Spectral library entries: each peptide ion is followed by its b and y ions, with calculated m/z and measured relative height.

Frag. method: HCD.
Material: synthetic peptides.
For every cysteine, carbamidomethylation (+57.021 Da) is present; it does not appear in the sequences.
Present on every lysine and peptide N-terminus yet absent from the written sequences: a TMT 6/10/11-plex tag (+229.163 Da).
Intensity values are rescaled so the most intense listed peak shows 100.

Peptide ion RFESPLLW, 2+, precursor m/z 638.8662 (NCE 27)
205.097|21 y1
318.181|17 y2
375.211|3 b4++
386.271|1 b1
423.737|3 b5++
480.279|38 b6++
528.318|5 y4
536.821|100 b7++
615.350|3 y5
662.382|7 b3
749.414|6 b4
959.551|33 b6
1072.635|27 b7

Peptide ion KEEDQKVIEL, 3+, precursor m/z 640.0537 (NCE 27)
261.145|3 y2
294.218|5 b1++
358.739|14 b2++
374.229|2 y3
423.260|14 b3++
480.774|100 b4++
544.803|6 b5++
723.432|3 b6++
772.966|5 b7++
829.508|5 b8++
830.555|2 y5
958.613|14 y6
1073.640|2 y7
1202.683|2 y8

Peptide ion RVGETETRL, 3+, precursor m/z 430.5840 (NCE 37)
132.102|10 y1
193.639|27 b1++
243.174|1 b2++
271.684|6 b3++
288.203|7 y2
310.174|2 y5++
336.206|30 b4++
386.271|2 b1
386.729|22 b5++
389.251|78 y3
451.251|100 b6++
501.775|28 b7++
518.293|36 y4
542.361|2 b3
619.341|38 y5
671.404|1 b4
748.384|7 y6
805.405|13 y7
901.494|2 b6
904.473|5 y8

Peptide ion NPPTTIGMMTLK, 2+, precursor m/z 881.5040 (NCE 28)
344.213|65 b1
376.276|16 y1
441.266|7 b2
489.360|5 y2
590.407|5 y3
639.366|3 b4
661.375|1 y10++
709.901|100 y11++
721.448|3 y4
740.414|4 b5
852.488|3 y5
853.498|11 b6
909.510|15 y6
910.520|7 b7
1022.594|3 y7
1041.560|2 b8
1123.642|3 y8
1172.600|2 b9
1224.689|2 y9
1321.742|6 y10
1386.732|1 b11
1418.795|24 y11

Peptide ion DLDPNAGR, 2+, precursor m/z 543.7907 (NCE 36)
175.119|8 y1
345.197|9 b1
458.281|4 b2
514.273|100 y5
573.308|75 b3
670.361|2 b4
742.384|5 y7
784.404|4 b5
855.441|2 b6
912.462|2 b7